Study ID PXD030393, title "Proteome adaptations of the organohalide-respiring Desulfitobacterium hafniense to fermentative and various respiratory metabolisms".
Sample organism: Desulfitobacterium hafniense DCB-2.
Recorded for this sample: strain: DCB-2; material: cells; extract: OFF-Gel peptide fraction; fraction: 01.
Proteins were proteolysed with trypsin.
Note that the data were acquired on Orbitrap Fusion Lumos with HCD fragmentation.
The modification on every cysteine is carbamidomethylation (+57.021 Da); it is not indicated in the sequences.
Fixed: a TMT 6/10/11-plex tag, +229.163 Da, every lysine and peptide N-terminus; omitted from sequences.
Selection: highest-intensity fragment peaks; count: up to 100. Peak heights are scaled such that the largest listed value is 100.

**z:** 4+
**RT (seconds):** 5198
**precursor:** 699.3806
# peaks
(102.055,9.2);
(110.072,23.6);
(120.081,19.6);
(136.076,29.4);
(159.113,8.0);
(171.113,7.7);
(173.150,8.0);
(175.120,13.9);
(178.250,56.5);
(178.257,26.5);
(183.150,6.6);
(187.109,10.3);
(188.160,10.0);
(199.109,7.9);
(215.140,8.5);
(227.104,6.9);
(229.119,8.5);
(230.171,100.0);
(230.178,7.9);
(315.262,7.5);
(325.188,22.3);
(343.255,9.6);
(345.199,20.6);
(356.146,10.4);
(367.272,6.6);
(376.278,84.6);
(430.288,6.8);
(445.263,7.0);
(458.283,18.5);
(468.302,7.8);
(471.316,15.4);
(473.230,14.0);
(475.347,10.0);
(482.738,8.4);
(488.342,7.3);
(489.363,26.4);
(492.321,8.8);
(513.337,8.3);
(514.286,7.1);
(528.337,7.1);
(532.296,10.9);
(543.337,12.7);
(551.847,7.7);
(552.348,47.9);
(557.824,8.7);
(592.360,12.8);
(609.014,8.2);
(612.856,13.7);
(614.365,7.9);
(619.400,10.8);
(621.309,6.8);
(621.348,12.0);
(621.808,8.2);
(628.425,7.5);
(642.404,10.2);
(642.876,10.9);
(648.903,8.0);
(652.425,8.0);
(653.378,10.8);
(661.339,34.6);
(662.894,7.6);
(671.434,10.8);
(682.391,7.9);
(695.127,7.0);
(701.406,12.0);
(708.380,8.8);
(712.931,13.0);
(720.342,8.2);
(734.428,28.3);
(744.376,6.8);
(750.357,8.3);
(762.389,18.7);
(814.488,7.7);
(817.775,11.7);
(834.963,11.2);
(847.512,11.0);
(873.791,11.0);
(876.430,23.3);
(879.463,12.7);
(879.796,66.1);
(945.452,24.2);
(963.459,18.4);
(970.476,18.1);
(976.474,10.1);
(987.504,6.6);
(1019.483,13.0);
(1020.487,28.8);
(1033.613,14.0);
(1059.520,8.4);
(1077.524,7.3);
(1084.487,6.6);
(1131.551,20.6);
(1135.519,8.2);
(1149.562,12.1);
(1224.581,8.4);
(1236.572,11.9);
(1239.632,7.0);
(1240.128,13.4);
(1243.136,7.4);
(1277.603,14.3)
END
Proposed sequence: DLYSFDRDEAGLAESYKK (0.99)
Mods: only the fixed ones; Formula: C117[13C]12H199N26[15N]3O39; Calculated mass: 2793.4794 Da; Bond coverage: 13 of 17; Precursor neutral mass: 2793.493 Da; Order not fixed by the main ion series: F5-D6, A10-G11, A13-E14, S15-Y16
Peak identities: 102.055: imm E, 120.081: imm F, 136.076: imm Y, 230.171: intact tag, 345.199: b1, 367.272: y2++, 376.278: y1, 430.288: a2, 458.283: b2, 492.321: y4++, 592.360: y6++, 609.014: y12+++, 621.309: b8++, 621.348: b3, 621.808: b8++ isotope, 648.903: y7++, 695.127: precursor-NH3++++, 708.380: b4, 712.931: y9++, 834.963: y11++, 970.476: b6, 1224.581: b8-NH3